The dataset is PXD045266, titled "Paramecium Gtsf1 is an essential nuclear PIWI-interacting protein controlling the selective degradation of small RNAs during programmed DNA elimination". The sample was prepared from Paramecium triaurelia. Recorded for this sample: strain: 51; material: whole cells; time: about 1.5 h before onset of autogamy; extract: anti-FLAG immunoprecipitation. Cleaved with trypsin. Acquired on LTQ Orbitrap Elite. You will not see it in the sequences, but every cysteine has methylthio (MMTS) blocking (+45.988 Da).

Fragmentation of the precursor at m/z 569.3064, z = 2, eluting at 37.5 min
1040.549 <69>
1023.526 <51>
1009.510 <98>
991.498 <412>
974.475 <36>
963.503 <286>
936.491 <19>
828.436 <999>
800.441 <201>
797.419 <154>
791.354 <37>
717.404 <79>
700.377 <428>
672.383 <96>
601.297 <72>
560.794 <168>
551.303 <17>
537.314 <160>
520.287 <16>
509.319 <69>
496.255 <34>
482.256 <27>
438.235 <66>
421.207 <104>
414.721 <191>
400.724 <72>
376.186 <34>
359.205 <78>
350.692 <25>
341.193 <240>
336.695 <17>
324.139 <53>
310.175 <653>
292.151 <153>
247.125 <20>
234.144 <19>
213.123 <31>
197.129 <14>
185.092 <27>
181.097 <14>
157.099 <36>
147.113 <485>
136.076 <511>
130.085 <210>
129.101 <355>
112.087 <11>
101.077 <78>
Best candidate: PSRPVYQYK
How sure: 99%
Mods: none | Molecular formula: C53H80N14O14 | Mass error: +0.4 ppm | Intensity explained: 88% | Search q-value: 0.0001 | Neutral mass: 1136.598 Da | Termini: one end was not made by the enzyme | Order not shown by the fragments: P4-V5
Ions assigned: b7 (828.436), y2 (310.175), imm. Y (136.076), y1 (147.113), b6 (700.377), b8 (991.498), y1-H2O (129.101), a8 (963.503), b3 (341.193), y1-NH3 (130.085), a7 (800.441), b7++ (414.721), parent-NH3++ (560.794), b5 (537.314), y6 (797.419), y3-NH3 (421.207), a6 (672.383), y4 (601.297), a5 (509.319), y8 (1040.549), y3 (438.235), y8-NH3 (1023.526), a2 (157.099), b8-NH3 (974.475), b8++ (496.255), b2 (185.092), b6++ (350.692), y7-NH3 (936.491), b5-NH3 (520.287), internal-PV (197.129), imm. R-NH3 (112.087)